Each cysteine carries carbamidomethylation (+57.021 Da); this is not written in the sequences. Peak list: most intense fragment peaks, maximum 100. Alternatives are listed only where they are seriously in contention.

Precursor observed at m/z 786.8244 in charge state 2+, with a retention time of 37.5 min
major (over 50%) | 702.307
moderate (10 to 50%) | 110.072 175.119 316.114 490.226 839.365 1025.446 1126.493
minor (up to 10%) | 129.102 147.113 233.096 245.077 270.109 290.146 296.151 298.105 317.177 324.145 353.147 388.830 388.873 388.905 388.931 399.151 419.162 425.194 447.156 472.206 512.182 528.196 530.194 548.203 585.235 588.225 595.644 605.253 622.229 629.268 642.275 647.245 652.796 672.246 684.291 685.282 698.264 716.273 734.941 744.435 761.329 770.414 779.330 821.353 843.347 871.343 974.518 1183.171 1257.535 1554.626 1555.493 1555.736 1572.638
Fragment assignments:
175.119 → y1 +R
290.146 → y2 +D
490.226 → y4 +AE
605.253 → y5 +D
702.307 → y6 +P
839.365 → y7 +H
1025.446 → y8 +W
1126.493 → y9 +T
1257.535 → y10 +M
629.268 → y10 2+
245.077 → b2 +ED
316.114 → b3 +A
447.156 → b4 +M
548.203 → b5 +T
871.343 → b7 +WH
588.225 → y5-NH3
684.291 → y6-H2O
685.282 → y6-NH3
821.353 → y7-H2O
298.105 → b3-H2O
530.194 → b5-H2O
716.273 → b6-H2O
419.162 → a4
843.347 → a7
1572.638 → parent
233.096 → internal MT
296.151 → internal WH-CO
324.145 → internal WH
425.194 → internal TWH
528.196 → internal PDAED
110.072 → immonium H
Proposed sequence: EDAMTWHPDAEDR
Confidence: 99%
Chemical formula: C65H93N19O25S; Monoisotopic mass: 1571.6311 Da; Precursor error: +2.0 ppm; Bonds covered: 10 of 12; Protein match: 1-acyl-sn-glycerol-3-phosphate acyltransferase (FUT82_00990, A0A0B7GYV1); Protein positions: 257-269; Neutral mass: 1571.634 Da

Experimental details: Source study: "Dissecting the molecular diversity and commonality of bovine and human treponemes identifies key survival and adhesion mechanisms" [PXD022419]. The sample: organism: Treponema phagedenis; material: cell pellet. Proteolysis was carried out with trypsin. Data acquired on Q Exactive.